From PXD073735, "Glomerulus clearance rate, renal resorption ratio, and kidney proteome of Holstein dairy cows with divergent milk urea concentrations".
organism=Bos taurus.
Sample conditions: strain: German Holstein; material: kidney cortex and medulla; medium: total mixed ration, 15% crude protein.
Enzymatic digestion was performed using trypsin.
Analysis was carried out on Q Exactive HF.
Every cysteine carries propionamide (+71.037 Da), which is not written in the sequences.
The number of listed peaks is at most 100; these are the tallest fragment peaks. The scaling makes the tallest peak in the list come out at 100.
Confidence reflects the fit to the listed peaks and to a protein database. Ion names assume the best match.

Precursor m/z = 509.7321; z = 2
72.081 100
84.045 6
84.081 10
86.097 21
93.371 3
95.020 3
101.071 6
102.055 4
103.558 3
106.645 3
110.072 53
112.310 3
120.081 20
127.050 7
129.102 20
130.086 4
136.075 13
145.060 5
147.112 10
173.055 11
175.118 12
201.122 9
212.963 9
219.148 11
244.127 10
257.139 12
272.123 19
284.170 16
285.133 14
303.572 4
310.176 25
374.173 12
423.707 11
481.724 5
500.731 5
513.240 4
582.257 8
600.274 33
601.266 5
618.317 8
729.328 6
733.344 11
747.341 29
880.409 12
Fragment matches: 72.081 (Imm-V), 110.072 (Imm-H), 600.274 (y5), 747.341 (y6), 129.102 (y1-H2O), 120.081 (Imm-F), 272.123 (b3), 284.170 (y2), 374.173 (y6++), 173.055 (b2), 423.707 (y7++), 147.112 (y1), 84.081 (Imm-K-NH3), 244.127 (a3), 582.257 (y5-H2O), 729.328 (y6-H2O), 500.731 (precursor-H2O++), 145.060 (a2), 130.086 (y1-NH3), 513.240 (y4)
Call: GDVFSNDHK
Estimated probability: 0.99
Modified residues: none
Chemical formula: C43H63N13O16
Theoretical neutral mass: 1017.4516 Da
Intensity explained: 65%
Source protein: Lipopolysaccharide-responsive and beige-like anchor protein (LRBA, A0A3Q1MGD3)
Position in protein: 1144-1152
Organism: Bos taurus
Observed mass: 1017.450 Da